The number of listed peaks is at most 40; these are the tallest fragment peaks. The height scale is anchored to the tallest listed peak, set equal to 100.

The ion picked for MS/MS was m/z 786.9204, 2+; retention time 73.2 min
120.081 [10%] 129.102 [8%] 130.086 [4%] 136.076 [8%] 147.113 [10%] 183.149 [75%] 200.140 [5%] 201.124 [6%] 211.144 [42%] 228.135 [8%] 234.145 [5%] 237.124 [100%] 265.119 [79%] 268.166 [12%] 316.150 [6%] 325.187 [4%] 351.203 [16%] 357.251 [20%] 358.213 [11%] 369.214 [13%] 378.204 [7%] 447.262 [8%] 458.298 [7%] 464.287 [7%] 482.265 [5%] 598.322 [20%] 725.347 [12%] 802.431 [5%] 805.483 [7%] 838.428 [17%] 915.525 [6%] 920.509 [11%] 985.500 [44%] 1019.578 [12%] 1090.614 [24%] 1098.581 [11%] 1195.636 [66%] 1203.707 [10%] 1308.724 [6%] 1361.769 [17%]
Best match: TYLPIFLNETFSK, firm
Mods: none
Formula: C76H113N15O21
Error: +1.7 ppm
Share of listed intensity explained: 74%
Neutral mass: 1571.826 Da
Residues whose order the peaks leave open: T1-Y2, N8-E9, T10-F11
What each peak is: imm F 120.081, y1-H2O 129.102, y1-NH3 130.086, imm Y 136.076, y1 147.113, int(LP-CO) 183.149, int(LN-CO) 200.140, int(LP) 211.144, int(LN) 228.135, y2 234.145, a2 237.124, b2 265.119, int(PIF) 358.213, b3 378.204, y4 482.265, y10^2 598.322, y6 725.347, y7 838.428, y8 985.500, y9 1098.581, y10 1195.636, y11 1308.724

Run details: Source organism: Maribacter sp. MAR_2009_72. The sample: strain: MAR_2009_72 (DSM 29384); material: cells; medium: HaHa_100V with 0.3 g/L casamino acids; treatment: galactose; dose: 2 g/L; time: harvest at OD600 0.25. Proteins were subjected to digestion with trypsin. How were the spectra acquired? On Q Exactive HF, using HCD.